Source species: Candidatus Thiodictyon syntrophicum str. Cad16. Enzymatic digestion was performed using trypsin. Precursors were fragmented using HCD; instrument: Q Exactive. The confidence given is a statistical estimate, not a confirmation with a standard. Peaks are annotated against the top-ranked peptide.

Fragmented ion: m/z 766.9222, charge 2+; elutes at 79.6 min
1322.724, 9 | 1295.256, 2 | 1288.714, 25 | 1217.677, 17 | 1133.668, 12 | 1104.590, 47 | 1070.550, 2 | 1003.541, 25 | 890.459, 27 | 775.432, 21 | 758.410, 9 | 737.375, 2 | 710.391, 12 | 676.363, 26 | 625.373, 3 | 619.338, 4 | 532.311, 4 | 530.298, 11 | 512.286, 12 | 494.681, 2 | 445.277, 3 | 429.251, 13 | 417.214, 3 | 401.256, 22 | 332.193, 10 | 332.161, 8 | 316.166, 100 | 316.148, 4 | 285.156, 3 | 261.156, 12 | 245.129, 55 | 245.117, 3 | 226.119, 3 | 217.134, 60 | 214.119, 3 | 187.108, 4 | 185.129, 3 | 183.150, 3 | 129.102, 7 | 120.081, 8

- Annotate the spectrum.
  y2 +NK	261.156
y3 +A	332.193
y4 +L	445.277
y5 +S	532.311
y6 +S	619.338
y7 +G	676.363
y8 +V	775.432
y9 +D	890.459
y10 +L	1003.541
y11 +T	1104.590
y12 +I	1217.677
y13 +A	1288.714
b2 +PF	245.129
b3 +A	316.166
b4 +I	429.251
b5 +T	530.298
b7 +LD	758.410
y1-H2O	129.102
b5-H2O	512.286
b6-H2O	625.373
b11-H2O	1070.550
a2	217.134
a4	401.256
AI internal	185.129
imm(F)	120.081

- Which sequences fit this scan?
  PFAITLDVGSSLANK
Certainty: 99%

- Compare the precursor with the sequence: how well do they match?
  Referenced to the computed m/z of 766.9196, the error is +3.4 ppm.

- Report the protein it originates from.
  Glutamate synthase (THSYN_07090, A0A2K8U5A5), residues 4 to 18.

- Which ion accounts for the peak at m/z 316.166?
  The ion b3 gives the peak at m/z 316.166; it corresponds to the first 3 residues (PFA), charge 1+.

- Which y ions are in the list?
  y2, y3, y4, y5, y6, y7, y8, y9, y10, y11, y12 and y13.